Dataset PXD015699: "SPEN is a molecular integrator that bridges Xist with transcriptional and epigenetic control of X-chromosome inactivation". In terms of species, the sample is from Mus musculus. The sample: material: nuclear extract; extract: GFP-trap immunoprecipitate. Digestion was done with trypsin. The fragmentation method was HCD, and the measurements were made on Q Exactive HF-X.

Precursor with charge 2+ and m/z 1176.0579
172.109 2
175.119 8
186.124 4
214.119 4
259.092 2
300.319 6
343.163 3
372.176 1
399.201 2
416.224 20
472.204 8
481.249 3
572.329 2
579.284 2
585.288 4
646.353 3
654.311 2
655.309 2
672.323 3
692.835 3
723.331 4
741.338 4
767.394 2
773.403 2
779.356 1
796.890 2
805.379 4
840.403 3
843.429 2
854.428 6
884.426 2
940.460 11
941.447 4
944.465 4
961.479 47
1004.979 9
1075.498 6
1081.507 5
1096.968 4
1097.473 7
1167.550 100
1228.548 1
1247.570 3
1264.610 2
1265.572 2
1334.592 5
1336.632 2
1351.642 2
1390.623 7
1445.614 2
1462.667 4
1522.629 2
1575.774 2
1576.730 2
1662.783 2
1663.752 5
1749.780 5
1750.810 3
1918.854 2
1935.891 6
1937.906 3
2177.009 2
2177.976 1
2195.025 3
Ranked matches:
- NVEELSSLQSSTDTSSNRPGSR: 99%
Modified residues: none
Elemental formula: C92H155N31O41
Matched intensity: 76%
Bond coverage: 13 of 21
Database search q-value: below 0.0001
Observed mass: 2350.101 Da
Residues whose order the peaks leave open: N1-V2, L8-Q9, S11-D13, T14-S15, S16-N17, P19-S21
Fragment annotation: 175.119 is y1; 416.224 is y4; 572.329 is y5; 773.403 is y7; 961.479 is y9; 1264.610 is y12; 1351.642 is y13; 796.890 is y15 2+; 840.403 is y16 2+; 940.460 is y18 2+; 1004.979 is y19 2+; 214.119 is b2; 343.163 is b3; 472.204 is b4; 585.288 is b5; 672.323 is b6; 1390.623 is b13; 1935.891 is b18; 2177.009 is b21; 399.201 is y4-NH3; 944.465 is y9-NH3; 1247.570 is y12-NH3; 1334.592 is y13-NH3; 1462.667 is y14-NH3; 1662.783 is y16-NH3; 1749.780 is y17-NH3; 654.311 is b6-H2O; 741.338 is b7-H2O; 854.428 is b8-H2O; 1918.854 is b18-NH3; 186.124 is a2; 1167.550 is precursor-NH3 2+; 259.092 is int. EE; 372.176 is int. EEL